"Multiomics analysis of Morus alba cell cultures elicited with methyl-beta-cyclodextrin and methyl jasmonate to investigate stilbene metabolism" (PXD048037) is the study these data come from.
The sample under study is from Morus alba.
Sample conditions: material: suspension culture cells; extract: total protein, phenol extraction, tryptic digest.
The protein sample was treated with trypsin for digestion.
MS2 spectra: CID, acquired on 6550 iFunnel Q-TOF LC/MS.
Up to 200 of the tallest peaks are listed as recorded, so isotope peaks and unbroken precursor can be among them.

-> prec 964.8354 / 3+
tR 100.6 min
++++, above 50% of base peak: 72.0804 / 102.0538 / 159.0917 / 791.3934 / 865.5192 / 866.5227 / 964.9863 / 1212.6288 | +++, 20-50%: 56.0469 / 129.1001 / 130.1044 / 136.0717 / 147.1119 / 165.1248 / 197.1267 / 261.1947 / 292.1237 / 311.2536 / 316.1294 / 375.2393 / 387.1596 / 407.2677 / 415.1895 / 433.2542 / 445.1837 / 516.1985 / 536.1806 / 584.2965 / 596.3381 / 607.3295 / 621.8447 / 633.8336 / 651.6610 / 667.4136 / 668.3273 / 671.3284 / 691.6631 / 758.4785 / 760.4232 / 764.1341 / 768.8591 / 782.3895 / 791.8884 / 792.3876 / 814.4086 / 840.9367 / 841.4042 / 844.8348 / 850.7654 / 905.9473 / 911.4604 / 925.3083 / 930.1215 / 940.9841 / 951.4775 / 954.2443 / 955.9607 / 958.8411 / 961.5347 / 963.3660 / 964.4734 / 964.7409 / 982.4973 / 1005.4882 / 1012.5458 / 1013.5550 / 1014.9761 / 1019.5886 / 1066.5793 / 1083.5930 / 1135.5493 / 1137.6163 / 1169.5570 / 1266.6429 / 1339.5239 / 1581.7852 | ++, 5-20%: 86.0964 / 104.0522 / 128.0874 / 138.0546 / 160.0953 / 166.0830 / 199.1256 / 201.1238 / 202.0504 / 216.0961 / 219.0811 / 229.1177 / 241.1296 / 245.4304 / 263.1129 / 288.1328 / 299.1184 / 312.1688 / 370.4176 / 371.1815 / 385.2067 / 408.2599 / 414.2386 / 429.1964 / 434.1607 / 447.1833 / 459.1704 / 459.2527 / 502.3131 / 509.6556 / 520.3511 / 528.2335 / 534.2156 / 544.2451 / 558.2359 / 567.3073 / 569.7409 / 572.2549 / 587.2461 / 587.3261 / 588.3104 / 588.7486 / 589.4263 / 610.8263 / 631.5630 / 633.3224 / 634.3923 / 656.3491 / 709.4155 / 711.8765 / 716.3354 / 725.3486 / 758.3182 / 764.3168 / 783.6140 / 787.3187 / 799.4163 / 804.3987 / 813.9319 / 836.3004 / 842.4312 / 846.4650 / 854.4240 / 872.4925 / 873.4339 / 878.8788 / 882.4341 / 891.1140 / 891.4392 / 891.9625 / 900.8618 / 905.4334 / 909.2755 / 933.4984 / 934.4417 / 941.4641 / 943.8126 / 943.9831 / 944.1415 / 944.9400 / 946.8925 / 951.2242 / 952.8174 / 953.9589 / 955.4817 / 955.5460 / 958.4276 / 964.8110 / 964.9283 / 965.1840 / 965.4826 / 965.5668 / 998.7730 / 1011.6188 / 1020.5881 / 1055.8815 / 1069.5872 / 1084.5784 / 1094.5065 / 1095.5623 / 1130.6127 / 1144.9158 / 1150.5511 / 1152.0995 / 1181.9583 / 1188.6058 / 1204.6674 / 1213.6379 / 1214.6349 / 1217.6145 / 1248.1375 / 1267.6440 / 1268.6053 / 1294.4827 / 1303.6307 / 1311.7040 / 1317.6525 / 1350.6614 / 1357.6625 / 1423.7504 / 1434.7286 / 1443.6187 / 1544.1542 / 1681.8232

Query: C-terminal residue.
Lysine, written K.

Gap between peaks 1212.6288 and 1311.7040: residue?
The gap equals 99.0752 and corresponds to valine (V), which has a residue mass of 99.0684.

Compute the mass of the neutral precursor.
(m/z − 1.00728) × 3 = 2891.484 Da.

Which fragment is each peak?
| m/z | ion |
|---|---|
| 147.11 | y_1 +K |
| 407.27 | y_3 +FL |
| 520.35 | y_4 +L |
| 667.41 | y_5 +F |
| 865.52 | y_7 +PT |
| 433.25 | y_7²⁺ |
| 1012.55 | y_8 +M(+15.99) |
| 1083.59 | y_9 +A |
| 1212.63 | y_10 +E |
| 1311.70 | y_11 +V |
| 656.35 | y_11²⁺ |
| 813.93 | y_13²⁺ +WE |
| 429.20 | b_4 |
| 558.24 | b_5 +E |
| 671.33 | b_6 +L |
| 799.42 | b_7 +K |
| 1066.58 | b_10 +PVA |
| 1137.62 | b_11 +A |
| 1266.64 | b_12 +E |
| 633.83 | b_12²⁺ |
| 1581.79 | b_14 +WE |
| 791.39 | b_14²⁺ |
| 840.94 | b_15²⁺ +V |
| 905.43 | b_16²⁺ +E |
| 940.98 | b_17²⁺ +A |
| 1019.59 | y_9-CH4SO |
| 711.88 | y_12-H2O²⁺ |
| 782.39 | b_7-NH3 |
| 1434.73 | b_13-H2O |
| 1005.49 | b_18-H2O²⁺ |
| 958.84 | precursor-H2O³⁺ |
| 459.17 | internal DVDE |
| 544.25 | internal EWEV |
| 72.08 | imm V |
| 86.10 | imm L/I |
| 102.05 | imm E |
| 104.05 | imm M |
| 159.09 | imm W |
| 160.10 | imm W M+1 |
| 791.89 | b_14²⁺ M+1 |
| 792.39 | b_14²⁺ M+2 |
| 866.52 | y_7 M+1 |
| 1013.56 | y_8 M+1 |
| 1020.59 | y_9-CH4SO M+1 |
| 1213.64 | y_10 M+1 |
| 1214.63 | y_10 M+2 |
| 1267.64 | b_12 M+1 |

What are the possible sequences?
{"VDVDELKPVAAEWEVEAM(+15.99)PTFLFLK": 0.99}

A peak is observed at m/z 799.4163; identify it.
m/z 799.4163, ion b_7, the first 7 residues (VDVDELK), charge 1+.